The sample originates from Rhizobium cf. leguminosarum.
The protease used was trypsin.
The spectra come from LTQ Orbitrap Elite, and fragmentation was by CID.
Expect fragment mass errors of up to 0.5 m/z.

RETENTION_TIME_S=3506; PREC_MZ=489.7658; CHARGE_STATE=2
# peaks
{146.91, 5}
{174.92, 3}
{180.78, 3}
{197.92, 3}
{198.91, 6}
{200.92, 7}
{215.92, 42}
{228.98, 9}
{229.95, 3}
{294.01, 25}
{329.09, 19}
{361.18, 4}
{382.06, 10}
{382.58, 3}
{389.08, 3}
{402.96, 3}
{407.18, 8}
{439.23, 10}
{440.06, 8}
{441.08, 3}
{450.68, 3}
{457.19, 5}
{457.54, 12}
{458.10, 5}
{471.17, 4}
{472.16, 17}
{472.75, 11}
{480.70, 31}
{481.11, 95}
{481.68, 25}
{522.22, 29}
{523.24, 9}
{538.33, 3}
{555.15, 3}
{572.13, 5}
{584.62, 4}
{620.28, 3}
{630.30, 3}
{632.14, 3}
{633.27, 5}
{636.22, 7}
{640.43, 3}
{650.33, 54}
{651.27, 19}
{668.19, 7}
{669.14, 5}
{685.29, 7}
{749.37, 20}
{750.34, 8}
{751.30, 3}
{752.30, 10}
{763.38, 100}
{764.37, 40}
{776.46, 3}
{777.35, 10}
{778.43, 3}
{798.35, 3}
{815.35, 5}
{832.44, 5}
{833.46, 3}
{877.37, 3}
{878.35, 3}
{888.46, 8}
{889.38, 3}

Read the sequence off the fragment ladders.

Charge 2+ and m/z 489.7658 put the neutral mass of the precursor at 977.517 Da.

y series, C-terminal end first, starting from the mass of water plus a proton (19.018):
y2 294.01: +274.99 = possibly C(+57.02) + D, or F + K/Q, or K/Q + M(+15.99) (order not shown)
y3 407.18: +113.17 = L/I
y4 522.22: +115.04 = D
y5 650.33: +128.11 = K/Q
y6 763.38: +113.05 = L/I
y7 877.37: +113.99 = N
Remaining mass between the last y ion and MH+: 101.15 = T

b ladder, starting at 1.007 for a proton, read from the N-terminus:
b2 215.92: +214.91 = possibly K/Q + S, or N + T (order not shown)
b3 329.09: +113.17 = L/I
b4 457.19: +128.10 = K/Q
b5 572.13: +114.94 = D
b6 685.29: +113.16 = L/I
b7 832.44: +147.15 = F
Interval from the last b ion to the full peptide (MH+ less H2O): 128.07 = K/Q

The peptide in the match is TNIQDIFK, at 977.518 Da by calculation. The mass differences alone cannot distinguish L from I or K from Q.

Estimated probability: 0.99
Peak labels: y2 at 294.01; y3 at 407.18; y4 at 522.22; y5 at 650.33; y6 at 763.38; y6^2+ at 382.06; y7 at 877.37; b2 at 215.92; b3 at 329.09; b4 at 457.19; b5 at 572.13; b6 at 685.29; b7 at 832.44; y5-NH3 at 633.27; b2-H2O at 197.92; b2-NH3 at 198.91; b5-NH3 at 555.15; b6-NH3 at 668.19; b7-NH3 at 815.35; y7^2+ or b4-H2O at 439.23; precursor-H2O^2+ at 481.11; y4 13C at 523.24; y5 13C at 651.27; y6 13C at 764.37; b7 13C at 833.46